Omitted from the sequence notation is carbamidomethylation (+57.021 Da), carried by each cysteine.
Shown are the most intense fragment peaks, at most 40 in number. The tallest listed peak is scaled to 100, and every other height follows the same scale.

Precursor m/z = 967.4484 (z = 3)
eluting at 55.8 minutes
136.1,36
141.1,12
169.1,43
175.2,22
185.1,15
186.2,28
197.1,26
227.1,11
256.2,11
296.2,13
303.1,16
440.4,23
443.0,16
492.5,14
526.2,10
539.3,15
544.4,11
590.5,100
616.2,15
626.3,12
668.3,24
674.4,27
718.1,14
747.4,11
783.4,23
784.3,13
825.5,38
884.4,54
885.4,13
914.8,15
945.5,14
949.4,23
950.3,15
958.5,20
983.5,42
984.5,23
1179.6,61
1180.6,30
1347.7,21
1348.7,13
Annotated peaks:
m/z 175.2: y1+
m/z 303.1: y2+
m/z 440.4: y3+
m/z 539.3: y4+
m/z 668.3: y5+
m/z 783.4: y6+
m/z 884.4: y7+
m/z 443.0: y7++
m/z 983.5: y8+
m/z 492.5: y8++
m/z 1179.6: y10+
m/z 590.5: y10++
m/z 626.3: y11++
m/z 1347.7: y12+
m/z 674.4: y12++
m/z 718.1: y13++
m/z 544.4: b6+
m/z 616.2: b14++
m/z 825.5: b18++
m/z 526.2: b6-H2O+
m/z 136.1: immonium Y
m/z 784.3: y6+ isotope
m/z 885.4: y7+ isotope
m/z 984.5: y8+ isotope
m/z 1180.6: y10+ isotope
m/z 1348.7: y12+ isotope
Top hit: VGNGDTGPNTGGM[+15.9949]GAYSPAPVVTDEVHQR picked at isotope +1 [very likely]
Molecular formula: C120H187N37O45S; Monoisotopic mass: 2898.3202 Da; Cleavages seen: 14 of 28; Precursor neutral mass: 2899.323 Da (M+1 peak); Order taken from the database: V1-T6, G7-G14, A15-Y16, P20-V21

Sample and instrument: Digestion: trypsin. Acquisition was done on Orbitrap Fusion Lumos. Expect fragment mass errors of up to 0.5 m/z.